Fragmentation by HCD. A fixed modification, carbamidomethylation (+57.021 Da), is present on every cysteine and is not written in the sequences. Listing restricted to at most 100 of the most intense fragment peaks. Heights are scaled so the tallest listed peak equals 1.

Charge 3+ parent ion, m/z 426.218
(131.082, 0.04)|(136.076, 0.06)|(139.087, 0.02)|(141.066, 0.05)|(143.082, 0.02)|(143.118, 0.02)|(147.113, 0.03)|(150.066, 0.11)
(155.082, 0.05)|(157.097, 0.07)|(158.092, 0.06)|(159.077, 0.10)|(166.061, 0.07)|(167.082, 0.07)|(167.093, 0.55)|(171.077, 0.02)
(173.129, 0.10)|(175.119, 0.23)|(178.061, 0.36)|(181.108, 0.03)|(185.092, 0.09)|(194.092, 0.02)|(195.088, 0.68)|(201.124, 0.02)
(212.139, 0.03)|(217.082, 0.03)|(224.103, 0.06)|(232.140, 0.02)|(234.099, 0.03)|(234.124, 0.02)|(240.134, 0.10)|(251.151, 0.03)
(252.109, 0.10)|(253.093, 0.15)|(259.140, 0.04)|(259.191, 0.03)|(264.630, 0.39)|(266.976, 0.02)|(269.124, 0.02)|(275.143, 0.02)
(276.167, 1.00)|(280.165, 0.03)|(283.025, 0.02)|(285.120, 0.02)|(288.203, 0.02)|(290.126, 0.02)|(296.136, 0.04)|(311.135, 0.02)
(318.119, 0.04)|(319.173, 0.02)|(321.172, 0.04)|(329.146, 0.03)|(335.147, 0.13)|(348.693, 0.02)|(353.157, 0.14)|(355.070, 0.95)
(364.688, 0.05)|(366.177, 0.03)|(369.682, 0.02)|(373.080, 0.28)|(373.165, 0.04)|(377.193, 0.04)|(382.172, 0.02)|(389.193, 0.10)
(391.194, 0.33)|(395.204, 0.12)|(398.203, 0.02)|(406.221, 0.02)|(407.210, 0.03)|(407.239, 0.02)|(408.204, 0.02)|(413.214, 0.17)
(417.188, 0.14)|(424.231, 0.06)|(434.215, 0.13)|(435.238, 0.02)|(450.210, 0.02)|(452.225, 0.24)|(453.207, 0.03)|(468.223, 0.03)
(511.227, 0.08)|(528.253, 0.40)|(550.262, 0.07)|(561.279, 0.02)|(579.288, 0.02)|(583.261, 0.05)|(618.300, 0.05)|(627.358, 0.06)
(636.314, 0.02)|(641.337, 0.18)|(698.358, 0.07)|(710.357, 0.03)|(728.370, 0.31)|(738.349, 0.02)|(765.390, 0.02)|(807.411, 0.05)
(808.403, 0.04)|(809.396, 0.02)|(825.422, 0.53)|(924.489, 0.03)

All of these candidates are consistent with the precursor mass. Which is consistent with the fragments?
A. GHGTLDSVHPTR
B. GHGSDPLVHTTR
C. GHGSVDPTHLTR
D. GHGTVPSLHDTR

D (GHGTVPSLHDTR). How many b and y ions does each candidate match? 7 for A, 4 for B, 5 for C and 18 for D.

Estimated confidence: 99%
Annotated peaks:
131.082: internal GT-28
141.066: internal GT-18
157.097: internal PS-28
158.092: y1-17
159.077: internal GT
167.082: internal PS-18
167.093: a2
173.129: internal TV-28
175.119: y1
185.092: internal PS
195.088: b2
201.124: internal TV
217.082: internal DT
234.099: b3-18
251.151: internal LH
252.109: b3
253.093: internal HD
259.140: y2-17
264.630: y4^2
275.143: b6^2
276.167: y2
296.136: internal HGT
321.172: y5^2
335.147: b4-18
353.157: b4
364.688: y6^2
366.177: internal LHD
391.194: y3
395.204: internal HGTV
407.210: y11^3
413.214: y7^2
424.231: a5
434.215: b5-18
435.238: internal PSLH
452.225: b5
453.207: internal SLHD
511.227: y4-17
528.253: y4
550.262: internal PSLHD
618.300: b7-18
636.314: b7
641.337: y5
710.357: y6-18
728.370: y6
807.411: y7-18
808.403: y7-17
825.422: y7
924.489: y8